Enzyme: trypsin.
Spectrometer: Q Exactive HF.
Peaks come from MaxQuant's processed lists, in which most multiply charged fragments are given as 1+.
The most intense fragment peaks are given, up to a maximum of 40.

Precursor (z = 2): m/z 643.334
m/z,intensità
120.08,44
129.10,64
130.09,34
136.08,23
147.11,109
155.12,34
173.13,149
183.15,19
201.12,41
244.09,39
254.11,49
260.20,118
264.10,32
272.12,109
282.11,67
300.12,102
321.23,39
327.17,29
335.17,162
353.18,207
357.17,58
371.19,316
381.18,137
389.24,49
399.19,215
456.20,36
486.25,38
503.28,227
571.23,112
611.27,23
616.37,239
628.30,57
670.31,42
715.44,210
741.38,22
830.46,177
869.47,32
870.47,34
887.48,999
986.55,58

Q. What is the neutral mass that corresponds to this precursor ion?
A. Subtract 1.00728 from the m/z and multiply the result by 2: 1284.653 Da.

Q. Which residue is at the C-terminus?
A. Lysine (K).

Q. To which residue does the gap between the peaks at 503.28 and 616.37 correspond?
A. The gap is 113.09, which matches leucine or isoleucine (L/I), residue mass 113.08.

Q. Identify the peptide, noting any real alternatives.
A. [-17.0265]-QSTVGDVINELK 99%

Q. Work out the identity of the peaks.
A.
129.10  y1-H2O
130.09  y1-NH3
147.11  y1
173.13  internal TV-CO
201.12  internal TV
244.09  internal NE
260.20  y2
272.12  a3
282.11  b3-H2O
300.12  b3
357.17  internal INE
371.19  a4
381.18  b4-H2O
389.24  y3
399.19  b4
486.25  y4-NH3
503.28  y4
571.23  b6
616.37  y5
670.31  b7
715.44  y6
830.46  y7
869.47  y8-H2O
870.47  y8-H2O iso1
887.48  y8
986.55  y9